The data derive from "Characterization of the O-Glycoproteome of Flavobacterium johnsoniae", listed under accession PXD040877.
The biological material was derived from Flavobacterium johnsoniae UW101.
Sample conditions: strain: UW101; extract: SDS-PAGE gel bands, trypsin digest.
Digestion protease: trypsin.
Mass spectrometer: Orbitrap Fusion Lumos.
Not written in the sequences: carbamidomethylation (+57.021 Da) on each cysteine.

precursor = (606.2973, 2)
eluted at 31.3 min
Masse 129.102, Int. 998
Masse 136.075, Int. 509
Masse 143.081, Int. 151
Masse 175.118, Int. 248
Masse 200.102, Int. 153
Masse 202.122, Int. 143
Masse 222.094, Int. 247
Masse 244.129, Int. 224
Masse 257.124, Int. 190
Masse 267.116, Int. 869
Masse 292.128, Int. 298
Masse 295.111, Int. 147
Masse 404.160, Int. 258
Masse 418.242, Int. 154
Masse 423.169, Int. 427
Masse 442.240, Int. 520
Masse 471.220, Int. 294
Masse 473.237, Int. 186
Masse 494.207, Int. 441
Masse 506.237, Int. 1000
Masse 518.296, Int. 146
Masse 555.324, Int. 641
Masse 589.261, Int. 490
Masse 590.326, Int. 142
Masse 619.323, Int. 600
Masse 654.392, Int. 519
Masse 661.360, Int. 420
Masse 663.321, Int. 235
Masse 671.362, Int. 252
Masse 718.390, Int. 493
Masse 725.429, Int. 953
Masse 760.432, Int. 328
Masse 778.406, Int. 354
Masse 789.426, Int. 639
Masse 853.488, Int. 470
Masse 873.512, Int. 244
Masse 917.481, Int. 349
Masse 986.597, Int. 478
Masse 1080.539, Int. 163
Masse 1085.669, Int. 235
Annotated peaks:
m/z 175.118: y1 +R
m/z 506.237: y4 +PSM[Oxidation]
m/z 619.323: y5 +L
m/z 718.390: y6 +V
m/z 789.426: y7 +A
m/z 917.481: y8 +Q
m/z 1080.539: y9 +Y
m/z 295.111: b2 +MY
m/z 423.169: b3 +Q
m/z 494.207: b4 +A
m/z 442.240: y4-CH4SO
m/z 555.324: y5-CH4SO
m/z 654.392: y6-CH4SO
m/z 725.429: y7-CH4SO
m/z 853.488: y8-CH4SO
m/z 267.116: a2
m/z 136.075: immonium Y
Match: MYQAVLPSM[Oxidation]R - very strong, 99%
PTMs: oxidation on M9
Chemical formula: C52H86N14O15S2
Protein's organism: Flavobacterium johnsoniae
Observed mass: 1210.580 Da